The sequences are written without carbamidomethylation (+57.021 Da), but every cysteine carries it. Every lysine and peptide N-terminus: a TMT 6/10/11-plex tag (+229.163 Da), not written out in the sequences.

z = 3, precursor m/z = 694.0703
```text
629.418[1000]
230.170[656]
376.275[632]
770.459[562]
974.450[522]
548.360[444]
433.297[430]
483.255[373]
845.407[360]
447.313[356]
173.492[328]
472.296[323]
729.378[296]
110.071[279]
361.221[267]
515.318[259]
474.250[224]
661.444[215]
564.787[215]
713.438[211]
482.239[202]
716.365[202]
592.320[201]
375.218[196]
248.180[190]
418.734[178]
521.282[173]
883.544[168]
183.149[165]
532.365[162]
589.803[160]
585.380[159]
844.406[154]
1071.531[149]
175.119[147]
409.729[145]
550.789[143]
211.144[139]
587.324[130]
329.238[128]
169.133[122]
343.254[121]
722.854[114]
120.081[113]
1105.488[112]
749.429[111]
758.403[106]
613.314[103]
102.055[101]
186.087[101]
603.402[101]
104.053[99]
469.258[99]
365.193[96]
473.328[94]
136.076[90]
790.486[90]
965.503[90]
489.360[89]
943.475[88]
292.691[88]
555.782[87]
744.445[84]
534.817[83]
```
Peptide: VWPHSEYPLIPVGK, probability 99%
Modifications: only the fixed ones
Molecular formula: C95[13C]8H156N20[15N]2O23
Precursor mass error: -1.5 ppm
Cleavages seen: 11 of 13
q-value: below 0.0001
Observed mass: 2079.189 Da
Order not shown by the fragments: P3-H4
Peaks accounted for:
```text
629.418[1000] <y4>
230.170[656] <tag ion>
376.275[632] <y1>
770.459[562] <n/a>
974.450[522] <n/a>
548.360[444] <n/a>
433.297[430] <y2>
483.255[373] <b6(2+)>
845.407[360] <n/a>
447.313[356] <n/a>
173.492[328] <n/a>
472.296[323] <n/a>
729.378[296] <n/a>
110.071[279] <imm(H)>
361.221[267] <n/a>
515.318[259] <b2>
474.250[224] <b6-H2O(2+)>
661.444[215] <n/a>
564.787[215] <b7(2+)>
713.438[211] <n/a>
482.239[202] <n/a>
716.365[202] <n/a>
592.320[201] <n/a>
375.218[196] <b4(2+)>
248.180[190] <n/a>
418.734[178] <b5(2+)>
521.282[173] <n/a>
883.544[168] <n/a>
183.149[165] <n/a>
532.365[162] <y3>
589.803[160] <n/a>
585.380[159] <n/a>
844.406[154] <n/a>
1071.531[149] <n/a>
175.119[147] <n/a>
409.729[145] <b5-H2O(2+)>
550.789[143] <n/a>
211.144[139] <n/a>
587.324[130] <n/a>
329.238[128] <b1>
169.133[122] <n/a>
343.254[121] <n/a>
722.854[114] <n/a>
120.081[113] <n/a>
1105.488[112] <n/a>
749.429[111] <b4>
758.403[106] <n/a>
613.314[103] <b8(2+)>
102.055[101] <imm(E)>
186.087[101] <n/a>
603.402[101] <n/a>
104.053[99] <n/a>
469.258[99] <n/a>
365.193[96] <n/a>
473.328[94] <n/a>
136.076[90] <imm(Y)>
790.486[90] <n/a>
965.503[90] <b6>
489.360[89] <n/a>
943.475[88] <n/a>
292.691[88] <n/a>
555.782[87] <b7-H2O(2+)>
744.445[84] <n/a>
534.817[83] <n/a>
```
Probable second peptide in the scan: LELQGIQGAVDHAAAFGR (3+), giving y1 at 175.12 | b2 at 472.30 | y5 at 521.28 | b3 at 585.38 | y6 at 592.32 | b4 at 713.44 | y7 at 729.38 | b5 at 770.46 | y8 at 844.41 | b6 at 883.54 | y9 at 943.48 | y11 at 1071.53

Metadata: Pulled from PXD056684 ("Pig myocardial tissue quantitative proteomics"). Origin (species): Sus scrofa domesticus. Sample conditions: strain: Large White; material: myocardial tissue. Proteins were cut into peptides with trypsin. Spectra from Orbitrap Fusion, fragmentation method HCD.